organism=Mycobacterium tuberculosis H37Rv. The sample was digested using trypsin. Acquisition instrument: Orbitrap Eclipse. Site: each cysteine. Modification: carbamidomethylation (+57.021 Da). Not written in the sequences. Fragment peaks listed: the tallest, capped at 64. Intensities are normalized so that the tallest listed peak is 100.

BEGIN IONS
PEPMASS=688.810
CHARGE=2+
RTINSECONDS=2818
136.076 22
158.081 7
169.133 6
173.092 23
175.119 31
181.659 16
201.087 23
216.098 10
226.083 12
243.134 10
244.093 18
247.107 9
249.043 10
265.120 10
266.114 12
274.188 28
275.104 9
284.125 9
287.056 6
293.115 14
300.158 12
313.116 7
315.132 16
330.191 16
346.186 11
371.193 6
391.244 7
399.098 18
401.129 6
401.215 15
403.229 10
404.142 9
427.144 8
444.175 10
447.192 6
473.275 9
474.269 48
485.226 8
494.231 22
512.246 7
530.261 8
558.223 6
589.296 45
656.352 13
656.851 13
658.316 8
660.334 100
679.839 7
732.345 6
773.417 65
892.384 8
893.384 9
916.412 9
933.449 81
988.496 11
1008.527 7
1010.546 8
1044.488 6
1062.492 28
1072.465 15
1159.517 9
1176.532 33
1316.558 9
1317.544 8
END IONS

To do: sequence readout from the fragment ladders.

A precursor at m/z 688.810 with charge 2+ means a neutral mass of 1375.605 Da.

y ions: C-terminus first, starting mass water plus a proton (19.018):
y1 175.119: +156.101 = R
y2 274.188: +99.069 = V
y3 403.229: +129.041 = E
y4 474.269: +71.040 = A
y5 589.296: +115.027 = D
y6 660.334: +71.038 = A
y7 773.417: +113.083 = L/I
y8 933.449: +160.032 = C(+57.02)
y9 1062.492: +129.043 = E
y10 1176.532: +114.040 = N
The whole peptide (MH+) lies 200.08 above the last y ion, matching maybe A + E; order not shown

b series (read from the N-terminus; start 1.007, a proton):
b2 201.087: +200.080 = maybe A + E; order not shown
b3 315.132: +114.045 = N
b4 444.175: +129.043 = E

Combined: [200.080 Da]NECLADAEVR. These steps give only the mass of each gap. L = Leu or Ile.

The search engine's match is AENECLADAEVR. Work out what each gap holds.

200.080 = AE (calculated 200.080)
The peptide's calculated mass is 1375.604 Da.

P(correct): 0.99
Ion assignments:
y6: 660.33
y8: 933.45
y7: 773.42
y4: 474.27
y5: 589.30
y10: 1176.53
y1: 175.12
y9: 1062.49
y2: 274.19
a2: 173.09
b2: 201.09
int. EN: 244.09
b3: 315.13
int. LAD: 300.16
int. EN-H2O: 226.08
b4: 444.18
y3: 403.23
int. EN-CO: 216.10
y10-NH3: 1159.52
b4-NH3: 427.14
y9-H2O: 1044.49
int. LADA: 371.19